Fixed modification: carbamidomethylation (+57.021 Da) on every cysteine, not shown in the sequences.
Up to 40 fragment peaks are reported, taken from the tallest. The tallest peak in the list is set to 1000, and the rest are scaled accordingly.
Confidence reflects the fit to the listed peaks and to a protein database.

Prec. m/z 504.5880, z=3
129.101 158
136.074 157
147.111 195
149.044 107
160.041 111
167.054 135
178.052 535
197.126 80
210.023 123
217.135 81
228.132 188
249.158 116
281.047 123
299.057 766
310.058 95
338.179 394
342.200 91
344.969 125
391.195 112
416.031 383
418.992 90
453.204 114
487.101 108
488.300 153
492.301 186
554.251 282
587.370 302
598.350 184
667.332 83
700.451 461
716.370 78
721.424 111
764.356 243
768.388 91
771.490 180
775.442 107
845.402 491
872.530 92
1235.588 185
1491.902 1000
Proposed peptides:
  YIRPEGEITDYR, 0.99
Elemental formula: C67H102N18O22 | Calculated monoisotopic mass: 1510.7416 Da | Error: +0.4 ppm | Matched intensity: 22% | Precursor neutral mass: 1510.742 Da
Matched peaks:
129.101 158 <none>
136.074 157 <Imm-Y>
147.111 195 <none>
149.044 107 <none>
160.041 111 <none>
167.054 135 <none>
178.052 535 <none>
197.126 80 <none>
210.023 123 <none>
217.135 81 <none>
228.132 188 <none>
249.158 116 <a2+>
281.047 123 <none>
299.057 766 <none>
310.058 95 <none>
338.179 394 <y2+>
342.200 91 <none>
344.969 125 <none>
391.195 112 <none>
416.031 383 <none>
418.992 90 <none>
453.204 114 <y3+>
487.101 108 <none>
488.300 153 <none>
492.301 186 <none>
554.251 282 <y4+>
587.370 302 <none>
598.350 184 <none>
667.332 83 <y5+>
700.451 461 <none>
716.370 78 <b6+>
721.424 111 <none>
764.356 243 <none>
768.388 91 <none>
771.490 180 <none>
775.442 107 <none>
845.402 491 <b7+>
872.530 92 <none>
1235.588 185 <y10+>
1491.902 1000 <none>

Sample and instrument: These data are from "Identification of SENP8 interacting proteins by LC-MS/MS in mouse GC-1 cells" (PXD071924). Sample species: Mus musculus. The sample was digested using trypsin. The instrument in this experiment was Orbitrap Fusion Lumos. Where isotope peaks gave a fragment's charge, it was converted to its singly charged m/z.